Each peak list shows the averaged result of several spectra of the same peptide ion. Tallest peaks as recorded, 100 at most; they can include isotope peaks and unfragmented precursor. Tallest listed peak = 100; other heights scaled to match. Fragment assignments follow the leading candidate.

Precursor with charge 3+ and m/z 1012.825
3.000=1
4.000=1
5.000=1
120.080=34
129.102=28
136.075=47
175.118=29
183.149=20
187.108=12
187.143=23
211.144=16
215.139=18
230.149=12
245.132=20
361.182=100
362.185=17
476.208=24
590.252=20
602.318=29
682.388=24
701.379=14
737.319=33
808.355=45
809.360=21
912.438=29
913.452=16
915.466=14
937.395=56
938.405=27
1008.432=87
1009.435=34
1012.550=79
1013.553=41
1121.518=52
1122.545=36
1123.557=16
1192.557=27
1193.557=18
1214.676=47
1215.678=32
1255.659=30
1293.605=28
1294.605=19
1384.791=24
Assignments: 120.080 is Imm-F, 136.075 is Imm-Y, 175.118 is y1+, 183.149 is int(PL-CO), 211.144 is int(PL), 230.149 is b2+, 361.182 is y3+, 362.185 is y3+ M+1, 476.208 is y4+, 590.252 is y5+, 602.318 is int(PLYLD), 701.379 is int(PLYLDV), 737.319 is y6+, 808.355 is y7+, 809.360 is y7+ M+1, 912.438 is b9+, 913.452 is b9+ M+1, 937.395 is y8+, 938.405 is y8+ M+1, 1008.432 is y9+, 1009.435 is y9+ M+1, 1121.518 is y10+, 1192.557 is y11+, 1193.557 is y11+ M+1, 1293.605 is y12+, 1294.605 is y12+ M+1
What it could be:
1. TKEPGAQAEPLYLDVMTALAEAFNN(+0.98)GER | 0.98
PTMs: deamidation on N25; Elemental formula: C132H206N34O46S; Bonds covered: 13 of 27; Source protein: Probable pyruvate-flavodoxin oxidoreductase (ydbK, P52647); Order not shown by the fragments: T1-K2, E3-E9, P10-M16, G26-E27

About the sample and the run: The sample originates from Escherichia coli. Precursors were fragmented using HCD.